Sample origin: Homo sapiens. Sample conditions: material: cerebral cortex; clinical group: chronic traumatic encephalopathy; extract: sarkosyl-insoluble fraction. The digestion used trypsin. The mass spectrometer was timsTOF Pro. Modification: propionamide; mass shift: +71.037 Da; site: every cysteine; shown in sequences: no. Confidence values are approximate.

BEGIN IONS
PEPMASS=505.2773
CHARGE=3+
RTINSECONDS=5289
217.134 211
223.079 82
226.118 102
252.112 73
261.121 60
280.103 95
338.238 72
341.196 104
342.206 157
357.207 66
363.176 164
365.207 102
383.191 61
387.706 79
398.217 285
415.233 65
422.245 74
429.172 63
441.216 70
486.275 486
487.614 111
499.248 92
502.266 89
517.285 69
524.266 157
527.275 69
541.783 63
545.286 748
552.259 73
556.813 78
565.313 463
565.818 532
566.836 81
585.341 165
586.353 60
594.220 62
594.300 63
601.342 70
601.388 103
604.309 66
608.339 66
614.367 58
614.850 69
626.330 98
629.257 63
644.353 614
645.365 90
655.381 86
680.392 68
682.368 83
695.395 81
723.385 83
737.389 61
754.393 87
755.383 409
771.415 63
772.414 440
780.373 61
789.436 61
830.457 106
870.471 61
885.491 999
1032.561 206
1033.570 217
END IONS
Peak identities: y3 +HGK 341.196 | y4 +G 398.217 | y5 +F 545.286 | y6 +V 644.353 | y7 +Q 772.414 | y8 +L 885.491 | y9 +F 1032.561 | y10++ +P 565.313 | y11++ +V 614.850 | b8 870.471 | y7-NH3 755.383 | int GHG 252.112 | int PFLQ 486.275 | int PFLQV 585.341 | y10++ M+1 565.818 | y9 M+1 1033.570
Proposed peptide: DGIVPFLQVFGHGK (very high, 99%)
Monoisotopic mass: 1512.8089 Da | Error: +0.8 ppm | Stretches of unproven order: D1-I3, H12-K14